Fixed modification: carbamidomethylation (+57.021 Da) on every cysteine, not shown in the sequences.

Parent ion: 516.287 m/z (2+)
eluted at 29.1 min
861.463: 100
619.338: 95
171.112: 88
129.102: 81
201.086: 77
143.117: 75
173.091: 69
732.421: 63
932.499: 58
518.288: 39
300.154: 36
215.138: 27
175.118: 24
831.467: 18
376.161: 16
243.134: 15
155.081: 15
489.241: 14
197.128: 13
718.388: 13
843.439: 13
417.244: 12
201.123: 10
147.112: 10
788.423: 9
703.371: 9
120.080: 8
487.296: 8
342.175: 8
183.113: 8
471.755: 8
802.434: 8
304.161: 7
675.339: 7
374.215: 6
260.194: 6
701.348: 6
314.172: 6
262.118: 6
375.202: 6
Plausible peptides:
#1 VAELTTLER, strong
Modifications: none
Formula: C44H78N12O16
Intensity explained: 73%
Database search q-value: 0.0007
Protein match: EHS-1 (ehs-1, Q9BIF4)
Position in protein: 610-618
Observed mass: 1030.559 Da
Residues whose order the peaks leave open: none
Ion assignments:
143.117  a2
171.112  b2
173.091  internal AE-CO
175.118  y1
197.128  internal LT-H2O
201.086  internal AE
215.138  internal LT
243.134  internal EL
300.154  b3
304.161  y2
417.244  y3
518.288  y4
619.338  y5
732.421  y6
861.463  y7
932.499  y8

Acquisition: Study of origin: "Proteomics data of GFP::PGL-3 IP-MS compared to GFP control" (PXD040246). Source organism: Caenorhabditis elegans. Conditions of this sample: material: embryos; treatment: heat stress (26 °C); extract: GFP-Trap immunoprecipitation. The digestion used trypsin. MS instrument: Orbitrap Exploris 480 | fragmentation: HCD.